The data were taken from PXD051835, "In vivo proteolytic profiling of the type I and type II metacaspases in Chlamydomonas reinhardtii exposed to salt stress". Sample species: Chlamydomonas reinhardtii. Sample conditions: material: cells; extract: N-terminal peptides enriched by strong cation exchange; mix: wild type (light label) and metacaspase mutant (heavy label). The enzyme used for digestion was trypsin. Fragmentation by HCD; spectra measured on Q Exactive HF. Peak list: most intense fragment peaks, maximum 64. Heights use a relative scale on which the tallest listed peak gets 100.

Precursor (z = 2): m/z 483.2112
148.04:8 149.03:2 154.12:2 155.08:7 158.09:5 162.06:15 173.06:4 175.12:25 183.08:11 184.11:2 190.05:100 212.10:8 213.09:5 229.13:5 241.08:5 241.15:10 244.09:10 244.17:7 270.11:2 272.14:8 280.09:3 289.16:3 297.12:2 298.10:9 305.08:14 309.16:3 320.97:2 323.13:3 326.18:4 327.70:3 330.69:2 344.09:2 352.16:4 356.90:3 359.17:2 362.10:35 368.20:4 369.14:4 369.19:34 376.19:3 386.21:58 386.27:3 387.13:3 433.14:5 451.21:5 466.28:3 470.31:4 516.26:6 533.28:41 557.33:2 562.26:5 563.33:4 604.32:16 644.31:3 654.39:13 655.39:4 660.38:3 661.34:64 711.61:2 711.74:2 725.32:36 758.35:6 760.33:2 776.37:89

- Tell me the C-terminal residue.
  Arginine, written R.

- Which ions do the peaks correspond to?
  175.12 [y1 +R], 289.16 [y2 +N], 386.21 [y3 +P], 533.28 [y4 +F], 604.32 [y5 +A], 661.34 [y6 +G], 776.37 [y7 +D], 190.05 [b1 +(ac)-M(ox)], 305.08 [b2 +D], 362.10 [b3 +G], 433.14 [b4 +A], 158.09 [y1-NH3], 272.14 [y2-NH3], 368.20 [y3-H2O], 369.19 [y3-NH3], 516.26 [y4-NH3], 644.31 [y6-NH3], 758.35 [y7-H2O], 241.08 [b2-CH4SO], 298.10 [b3-CH4SO], 344.09 [b3-H2O], 369.14 [b4-CH4SO], 162.06 [a1], 451.21 [parent-CH4SO++], 173.06 [int(DG)], 184.11 [int(PN-CO)], 212.10 [int(PN)], 244.09 [int(DGA)], 359.17 [int(FPN)]

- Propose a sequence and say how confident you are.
  (ac)-M(ox)DGAFPNR (99%)

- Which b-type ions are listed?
  b1, b2, b3 and b4.

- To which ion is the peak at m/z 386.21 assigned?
  The signal at m/z 386.21 is annotated y3: the last 3 residues (PNR), charge 1+.

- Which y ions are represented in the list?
  y1, y2, y3, y4, y5, y6 and y7.